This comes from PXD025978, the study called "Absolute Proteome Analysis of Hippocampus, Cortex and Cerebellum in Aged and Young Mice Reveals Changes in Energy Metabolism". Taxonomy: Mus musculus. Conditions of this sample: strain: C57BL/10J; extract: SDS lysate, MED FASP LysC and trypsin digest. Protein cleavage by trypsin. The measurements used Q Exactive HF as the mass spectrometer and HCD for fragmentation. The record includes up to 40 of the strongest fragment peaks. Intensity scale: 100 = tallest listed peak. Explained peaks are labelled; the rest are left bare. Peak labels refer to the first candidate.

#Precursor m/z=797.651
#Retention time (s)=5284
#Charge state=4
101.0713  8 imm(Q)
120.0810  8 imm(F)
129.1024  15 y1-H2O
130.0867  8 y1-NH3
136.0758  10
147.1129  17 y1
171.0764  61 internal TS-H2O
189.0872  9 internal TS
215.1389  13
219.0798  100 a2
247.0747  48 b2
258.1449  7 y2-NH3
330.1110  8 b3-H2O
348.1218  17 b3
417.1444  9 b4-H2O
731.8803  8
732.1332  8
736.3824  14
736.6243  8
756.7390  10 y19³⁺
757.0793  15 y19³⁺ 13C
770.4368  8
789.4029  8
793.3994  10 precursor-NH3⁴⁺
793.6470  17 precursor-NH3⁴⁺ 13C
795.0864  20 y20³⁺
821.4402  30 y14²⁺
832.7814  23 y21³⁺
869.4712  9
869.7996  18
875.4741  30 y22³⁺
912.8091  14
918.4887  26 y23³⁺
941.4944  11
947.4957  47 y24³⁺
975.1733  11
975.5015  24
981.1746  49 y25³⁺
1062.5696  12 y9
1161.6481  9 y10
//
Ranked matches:
* DMTSEQLDEILRDHTEIVFARTSPQQK (high)
Bonds covered: 11 of 26
Protein match: Sodium/potassium-transporting ATPase subunit alpha-2 (Atp1a2, Q6PIE5)
Organism: Mus musculus
Neutral mass: 3186.575 Da